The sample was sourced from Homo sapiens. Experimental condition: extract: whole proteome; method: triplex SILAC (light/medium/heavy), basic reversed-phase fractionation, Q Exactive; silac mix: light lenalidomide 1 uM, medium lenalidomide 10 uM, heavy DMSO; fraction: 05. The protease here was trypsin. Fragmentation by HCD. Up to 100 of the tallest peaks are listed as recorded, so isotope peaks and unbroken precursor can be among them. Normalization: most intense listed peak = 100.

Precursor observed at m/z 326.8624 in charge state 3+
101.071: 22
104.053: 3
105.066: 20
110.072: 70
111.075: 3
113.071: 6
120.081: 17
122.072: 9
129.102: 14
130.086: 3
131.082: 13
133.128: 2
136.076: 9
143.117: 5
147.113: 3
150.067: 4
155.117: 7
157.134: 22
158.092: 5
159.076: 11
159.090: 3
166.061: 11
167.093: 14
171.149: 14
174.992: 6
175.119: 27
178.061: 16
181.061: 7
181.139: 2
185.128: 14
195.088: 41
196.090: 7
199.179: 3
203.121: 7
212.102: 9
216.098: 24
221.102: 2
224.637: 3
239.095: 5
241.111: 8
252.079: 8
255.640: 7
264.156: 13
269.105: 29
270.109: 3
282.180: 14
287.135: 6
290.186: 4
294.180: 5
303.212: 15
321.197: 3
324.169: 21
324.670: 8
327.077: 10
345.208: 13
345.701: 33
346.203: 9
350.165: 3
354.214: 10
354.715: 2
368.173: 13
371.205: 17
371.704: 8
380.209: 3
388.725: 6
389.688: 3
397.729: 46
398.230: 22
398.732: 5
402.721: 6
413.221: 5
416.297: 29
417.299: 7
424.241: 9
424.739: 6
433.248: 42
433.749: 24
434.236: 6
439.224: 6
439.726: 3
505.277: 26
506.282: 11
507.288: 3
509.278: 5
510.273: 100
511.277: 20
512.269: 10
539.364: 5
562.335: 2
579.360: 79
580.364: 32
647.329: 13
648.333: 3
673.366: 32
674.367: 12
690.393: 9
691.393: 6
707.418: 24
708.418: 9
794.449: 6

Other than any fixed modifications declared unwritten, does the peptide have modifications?
No reportable modification.

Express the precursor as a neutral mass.
The m/z less the proton mass (1.00728), all multiplied by 3, is 977.565 Da.

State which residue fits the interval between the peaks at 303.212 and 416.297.
Between the peaks lies a gap of 113.085, matching leucine or isoleucine (L/I), for which the residue mass is 113.084.

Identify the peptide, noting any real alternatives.
LASQYLKR
Probability correct: 0.99

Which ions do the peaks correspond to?
579.360: y4
397.729: y6(2+)
433.248: y7(2+)
345.701: y5-NH3(2+)
580.364: y4 isotope
416.297: y3
175.119: y1
707.418: y5
433.749: y7(2+) isotope
101.071: Imm-Q
398.230: y6(2+) isotope
157.134: a2
303.212: y2
185.128: b2
354.214: y5(2+)
424.241: y7-H2O(2+)
136.076: Imm-Y
346.203: y5-NH3(2+) isotope
708.418: y5 isotope
690.393: y5-NH3
417.299: y3 isotope
691.393: y5-NH3 isotope
388.725: y6-H2O(2+)
794.449: y6
424.739: y7-H2O(2+) isotope
287.135: int(ASQ)
158.092: y1-NH3
398.732: y6(2+) 2nd isotope
290.186: y4(2+)
562.335: y4-NH3
354.715: y5(2+) isotope

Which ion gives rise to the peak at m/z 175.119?
m/z 175.119 = y1; the last residue (R), charge 1+.

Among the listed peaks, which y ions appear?
y1, y2, y3, y4, y5, y6 and y7.

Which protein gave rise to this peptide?
F-BAR and double SH3 domains protein 2 (FCHSD2, O94868), residues 60 to 67.